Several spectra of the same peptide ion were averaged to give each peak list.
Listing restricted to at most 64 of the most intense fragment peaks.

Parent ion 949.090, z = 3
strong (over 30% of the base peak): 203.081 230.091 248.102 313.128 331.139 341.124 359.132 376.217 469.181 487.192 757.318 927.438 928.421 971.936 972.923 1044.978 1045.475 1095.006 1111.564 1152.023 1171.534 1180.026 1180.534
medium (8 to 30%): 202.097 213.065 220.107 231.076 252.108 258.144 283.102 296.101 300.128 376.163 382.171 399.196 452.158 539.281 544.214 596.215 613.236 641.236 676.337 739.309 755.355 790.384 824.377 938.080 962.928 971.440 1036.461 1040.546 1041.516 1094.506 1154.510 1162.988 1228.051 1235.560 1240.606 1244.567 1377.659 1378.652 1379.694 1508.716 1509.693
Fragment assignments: 376.217 is y3 +TQK, 539.281 is y4 +Y, 676.337 is y5 +H, 790.384 is y6 +N, 927.438 is y7 +H, 1040.546 is y8 +L, 1111.564 is y9 +A, 1240.606 is y10 +E, 1377.659 is y11 +H, 258.144 is y2-NH3, 1378.652 is y11 13C
Candidate: WQQGNVFSC[Carbamidomethyl]SVM[Carboxy]HEALHNHYTQK
Match confidence: probable, 90%
Could also be: none
Elemental formula: C123H177N37O38S2
Calculated mass: 2844.2497 Da
Share of listed intensity explained: 15%
Cleavages seen: 9 of 22

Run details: Ions fragmented via HCD.